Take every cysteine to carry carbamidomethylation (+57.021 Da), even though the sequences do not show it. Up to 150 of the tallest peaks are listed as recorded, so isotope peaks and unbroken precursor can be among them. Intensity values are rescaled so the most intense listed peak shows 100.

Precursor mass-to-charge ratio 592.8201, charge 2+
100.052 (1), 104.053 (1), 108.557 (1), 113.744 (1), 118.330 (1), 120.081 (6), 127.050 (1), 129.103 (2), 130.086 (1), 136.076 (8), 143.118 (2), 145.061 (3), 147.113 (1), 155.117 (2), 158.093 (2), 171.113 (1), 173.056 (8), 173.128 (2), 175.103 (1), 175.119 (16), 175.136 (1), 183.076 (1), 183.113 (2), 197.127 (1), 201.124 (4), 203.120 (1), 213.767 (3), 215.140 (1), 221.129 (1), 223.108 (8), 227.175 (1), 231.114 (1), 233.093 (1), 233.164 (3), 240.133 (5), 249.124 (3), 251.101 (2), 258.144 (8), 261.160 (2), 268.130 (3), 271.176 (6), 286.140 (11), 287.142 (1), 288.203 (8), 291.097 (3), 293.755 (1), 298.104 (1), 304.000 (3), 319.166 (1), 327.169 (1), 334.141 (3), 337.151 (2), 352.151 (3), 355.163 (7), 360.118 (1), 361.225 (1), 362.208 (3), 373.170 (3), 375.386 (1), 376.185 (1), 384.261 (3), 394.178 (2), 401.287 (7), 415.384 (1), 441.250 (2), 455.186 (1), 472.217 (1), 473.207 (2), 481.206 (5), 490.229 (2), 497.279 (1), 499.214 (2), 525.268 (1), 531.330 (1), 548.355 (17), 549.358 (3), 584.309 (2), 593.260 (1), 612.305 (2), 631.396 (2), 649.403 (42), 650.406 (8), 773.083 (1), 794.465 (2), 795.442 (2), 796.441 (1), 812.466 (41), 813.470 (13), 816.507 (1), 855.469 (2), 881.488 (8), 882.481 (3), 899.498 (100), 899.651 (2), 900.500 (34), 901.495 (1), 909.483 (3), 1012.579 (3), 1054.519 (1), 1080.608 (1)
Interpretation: DGLSYTFILR
How sure: high, 99%
Modified residues: none | Calculated monoisotopic mass: 1183.6237 Da | Precursor error: +1.6 ppm | Bond coverage: 8 of 9 | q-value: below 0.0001 | Organism: Helicobacter cinaedi | Order not shown by the fragments: D1-G2
Fragment assignments:
175.12: y1
288.20: y2
401.29: y3
548.36: y4
649.40: y5
812.47: y6
899.50: y7
1012.58: y8
173.06: b2
286.14: b3
373.17: b4
158.09: y1-NH3
271.18: y2-NH3
384.26: y3-NH3
531.33: y4-NH3
631.40: y5-H2O
795.44: y6-NH3
881.49: y7-H2O
441.25: y7-H2O++
268.13: b3-H2O
355.16: b4-H2O
145.06: a2
258.14: a3
584.31: parent-NH3++
143.12: int(GL-CO)
171.11: int(GL)
173.13: int(LS-CO)
183.11: int(LS-H2O)
201.12: int(LS)
221.13: int(TF-CO)
223.11: int(SY-CO)
227.18: int(IL)
231.11: int(TF-H2O)
233.09: int(SY-H2O)
233.16: int(FI-CO)
249.12: int(TF)
251.10: int(SY)
261.16: int(FI)
334.14: int(SYT-H2O)
352.15: int(SYT)
362.21: int(TFI)
525.27: int(YTFI)
120.08: imm. F
136.08: imm. Y
287.14: b3 13C
549.36: y4 13C
650.41: y5 13C
796.44: y6-NH3 13C
813.47: y6 13C
900.50: y7 13C

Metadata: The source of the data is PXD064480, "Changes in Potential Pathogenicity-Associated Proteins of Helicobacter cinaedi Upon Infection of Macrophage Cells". The specimen is from Helicobacter cinaedi CCUG 18818 = ATCC BAA-847. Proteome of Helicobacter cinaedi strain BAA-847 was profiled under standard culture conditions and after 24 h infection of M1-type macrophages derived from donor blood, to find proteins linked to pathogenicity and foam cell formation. The sample: strain: ATCC BAA-847. Proteins were proteolysed with trypsin. The experiment used Q Exactive HF as its mass spectrometer.